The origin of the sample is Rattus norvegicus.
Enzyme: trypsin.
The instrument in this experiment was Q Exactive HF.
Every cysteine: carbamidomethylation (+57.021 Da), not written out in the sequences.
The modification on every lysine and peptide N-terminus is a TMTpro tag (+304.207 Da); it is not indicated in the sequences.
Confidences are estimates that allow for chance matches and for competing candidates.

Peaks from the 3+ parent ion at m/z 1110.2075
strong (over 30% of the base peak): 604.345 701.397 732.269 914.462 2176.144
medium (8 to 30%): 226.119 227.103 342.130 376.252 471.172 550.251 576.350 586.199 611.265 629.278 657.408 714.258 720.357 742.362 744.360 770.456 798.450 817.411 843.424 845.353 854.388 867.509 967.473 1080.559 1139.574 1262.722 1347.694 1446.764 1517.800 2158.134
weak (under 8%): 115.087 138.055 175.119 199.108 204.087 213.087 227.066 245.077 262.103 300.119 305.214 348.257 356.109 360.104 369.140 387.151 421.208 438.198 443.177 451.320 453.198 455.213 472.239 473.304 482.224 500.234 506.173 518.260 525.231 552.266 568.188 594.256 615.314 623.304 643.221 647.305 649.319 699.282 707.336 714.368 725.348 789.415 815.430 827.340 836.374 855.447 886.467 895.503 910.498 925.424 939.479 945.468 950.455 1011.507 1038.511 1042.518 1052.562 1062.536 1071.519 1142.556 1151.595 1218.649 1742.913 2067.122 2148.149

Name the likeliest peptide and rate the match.
APMPPPPPEEVAPQPDSSLEILPEDEDGA - secure, 99%

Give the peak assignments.
262.103	y_3
300.119	PDS internal
305.214	whole tag
342.130	PED internal
348.257	a_1
360.104	DED internal
376.252	b_1
387.151	PDSS internal
421.208	PPPE internal
438.198	PQPD internal
453.198	PPEE internal
455.213	PEEV internal
471.172	PEDE internal
473.304	b_2
500.234	PDSSL internal
506.173	y_5
518.260	PPPPE internal
525.231	PQPDS internal
550.251	PPPEE internal
552.266	PPEEV internal
576.350	a_3
586.199	PEDED internal
604.345	b_3
615.314	PPPPPE internal
623.304	PPEEVA internal
629.278	PDSSLE internal
643.221	PEDEDG internal
647.305	PPPPEE internal
649.319	PPPEEV internal
701.397	b_4
714.258	y_7-H2O
732.269	y_7
770.456	a_5
798.450	b_5
827.340	y_8-H2O
845.353	y_8
867.509	a_6
895.503	b_6
1218.649	b_9
1347.694	b_10
1446.764	b_11
1517.800	b_12
1742.913	b_14

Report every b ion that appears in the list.
b1, b2, b3, b4, b5, b6, b9, b10, b11, b12 and b14.